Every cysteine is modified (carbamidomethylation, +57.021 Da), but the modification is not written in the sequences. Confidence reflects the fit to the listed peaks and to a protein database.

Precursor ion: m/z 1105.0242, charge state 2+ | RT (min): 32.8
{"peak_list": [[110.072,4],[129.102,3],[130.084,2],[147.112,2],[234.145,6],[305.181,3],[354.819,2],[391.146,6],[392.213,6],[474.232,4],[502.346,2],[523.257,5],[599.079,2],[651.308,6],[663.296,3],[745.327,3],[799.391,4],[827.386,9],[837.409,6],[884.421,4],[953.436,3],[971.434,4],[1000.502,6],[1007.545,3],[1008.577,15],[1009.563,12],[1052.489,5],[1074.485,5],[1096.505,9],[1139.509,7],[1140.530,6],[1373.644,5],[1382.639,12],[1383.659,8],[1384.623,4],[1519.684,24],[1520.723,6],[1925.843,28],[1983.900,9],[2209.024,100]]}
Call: TSSDVSLHGSVSSQSVQMSASK
Certainty: very strong
Alternative assignments: none found
Mods: none
Calculated monoisotopic mass: 2208.0328 Da
Precursor error: +0.5 ppm
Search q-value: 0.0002
From protein: Titin (Ttn, A2ASS6)
Organism: Mus musculus
Measured neutral mass: 2208.034 Da
Residues whose order the peaks leave open: T1-D4, V5-H8, V11-S12, S13-Q14, S15-V16
Marked peaks:
imm H 110.072
y1-H2O 129.102
y1-NH3 130.084
y1 147.112
y2 234.145
y3 305.181
b4 391.146
y4 392.213
y5 523.257
y6 651.308
a8 799.391
b8 827.386
y8 837.409
b9 884.421
b10-H2O 953.436
b10 971.434
y10 1052.489
precursor-NH3(2+) 1096.505
y14 1382.639
precursor 2209.024

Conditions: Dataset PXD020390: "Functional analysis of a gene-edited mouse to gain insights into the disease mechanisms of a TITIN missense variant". In terms of species, the sample is from Mus musculus. Protein cleavage by trypsin. The instrument was Q Exactive.